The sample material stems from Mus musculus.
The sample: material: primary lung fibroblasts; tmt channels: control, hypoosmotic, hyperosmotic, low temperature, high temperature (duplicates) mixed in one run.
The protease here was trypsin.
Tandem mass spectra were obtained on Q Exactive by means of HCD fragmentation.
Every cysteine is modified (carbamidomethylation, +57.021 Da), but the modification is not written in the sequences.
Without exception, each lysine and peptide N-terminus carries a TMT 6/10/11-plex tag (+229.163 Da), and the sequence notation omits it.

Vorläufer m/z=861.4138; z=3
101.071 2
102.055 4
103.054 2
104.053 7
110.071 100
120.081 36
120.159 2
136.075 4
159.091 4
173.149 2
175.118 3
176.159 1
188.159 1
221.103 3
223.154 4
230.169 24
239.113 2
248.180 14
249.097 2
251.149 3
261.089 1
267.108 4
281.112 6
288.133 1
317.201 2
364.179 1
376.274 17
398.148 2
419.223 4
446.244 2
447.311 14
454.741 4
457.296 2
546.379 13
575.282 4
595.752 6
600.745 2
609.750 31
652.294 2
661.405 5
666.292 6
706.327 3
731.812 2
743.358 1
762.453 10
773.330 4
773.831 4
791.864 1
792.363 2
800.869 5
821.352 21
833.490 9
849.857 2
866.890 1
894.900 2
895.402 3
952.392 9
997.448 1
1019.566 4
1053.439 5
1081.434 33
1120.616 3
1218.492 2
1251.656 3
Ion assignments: 102.055 imm. E, 104.053 imm. M, 110.071 imm. H, 159.091 imm. W, 223.154 int(HI-CO), 230.169 whole tag, 239.113 int(EH-CO), 249.097 int(EH-H2O), 251.149 int(HI), 261.089 int(EM), 267.108 int(EH), 288.133 int(TW), 317.201 b1, 376.274 y1, 398.148 int(MEH), 446.244 b2, 447.311 y2, 546.379 y3, 575.282 b3, 600.745 b8-H2O++, 609.750 b8++, 661.405 y4, 666.292 b9++, 706.327 b4, 731.812 b10++, 762.453 y5, 773.330 b11-H2O++, 773.831 b11-H2O++ isotope, 821.352 b5, 833.490 y6, 952.392 b6, 1019.566 y7, 1053.439 a7, 1081.434 b7, 1120.616 y8, 1218.492 b8, 1251.656 y9
What it could be:
  SEEMDMEHIMTWATDVAK (prob. 0.99)
Mods: only the fixed ones | Mass error: -2.8 ppm | Bonds covered: 17 of 17 | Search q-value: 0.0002 | Source protein: Mitogen-activated protein kinase kinase kinase 20 (Map3k20, Q9ESL4) | Position in protein: 99-116 | Organism: Mus musculus | Observed mass: 2581.220 Da | Residues whose order the peaks leave open: none